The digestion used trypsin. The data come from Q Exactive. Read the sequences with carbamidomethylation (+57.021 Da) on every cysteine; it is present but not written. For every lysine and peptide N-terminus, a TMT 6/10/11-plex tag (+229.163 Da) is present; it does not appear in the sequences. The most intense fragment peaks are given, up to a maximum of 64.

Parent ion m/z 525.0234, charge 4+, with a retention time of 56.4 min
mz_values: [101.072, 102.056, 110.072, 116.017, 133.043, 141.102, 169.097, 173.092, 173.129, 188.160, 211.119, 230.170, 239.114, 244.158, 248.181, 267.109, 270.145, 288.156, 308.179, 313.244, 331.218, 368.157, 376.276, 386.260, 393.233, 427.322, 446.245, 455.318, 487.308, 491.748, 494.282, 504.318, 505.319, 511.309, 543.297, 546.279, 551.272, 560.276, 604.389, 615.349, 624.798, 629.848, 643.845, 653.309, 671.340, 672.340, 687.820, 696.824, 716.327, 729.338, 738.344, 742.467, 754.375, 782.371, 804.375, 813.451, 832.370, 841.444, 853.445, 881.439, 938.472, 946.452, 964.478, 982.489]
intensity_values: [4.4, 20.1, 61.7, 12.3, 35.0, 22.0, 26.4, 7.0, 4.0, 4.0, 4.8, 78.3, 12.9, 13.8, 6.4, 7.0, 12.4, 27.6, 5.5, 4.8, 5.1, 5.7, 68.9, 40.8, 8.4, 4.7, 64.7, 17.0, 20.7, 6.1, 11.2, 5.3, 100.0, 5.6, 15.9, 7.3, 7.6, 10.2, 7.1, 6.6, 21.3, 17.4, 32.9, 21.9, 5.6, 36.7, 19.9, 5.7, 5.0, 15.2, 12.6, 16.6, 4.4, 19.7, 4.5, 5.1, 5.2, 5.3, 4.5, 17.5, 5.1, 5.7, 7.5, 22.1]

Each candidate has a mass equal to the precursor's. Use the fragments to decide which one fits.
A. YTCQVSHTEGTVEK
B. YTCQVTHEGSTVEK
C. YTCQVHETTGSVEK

(B)
Matched fragment ions of the b and y series: 9 for A, 12 for B and 8 for C.

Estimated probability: 0.99
Peak labels: 101.072: Imm-Q; 102.056: Imm-E; 110.072: Imm-H; 133.043: Imm-C(cam); 211.119: internal-TH-CO; 230.170: whole tag; 239.114: internal-TH; 244.158: y2-H2O^2; 267.109: internal-HE; 270.145: internal-STV-H2O; 288.156: internal-STV; 368.157: internal-THE; 376.276: y1; 393.233: b1; 487.308: y2-H2O; 494.282: b2; 505.319: y2; 551.272: b7-H2O^2; 560.276: b7^2; 604.389: y3; 624.798: b8^2; 653.309: b9^2; 687.820: b10-H2O^2; 696.824: b10^2; 738.344: b11-H2O^2; 754.375: a4; 782.371: b4; 853.445: a5; 881.439: b5; 964.478: b6-H2O; 982.489: b6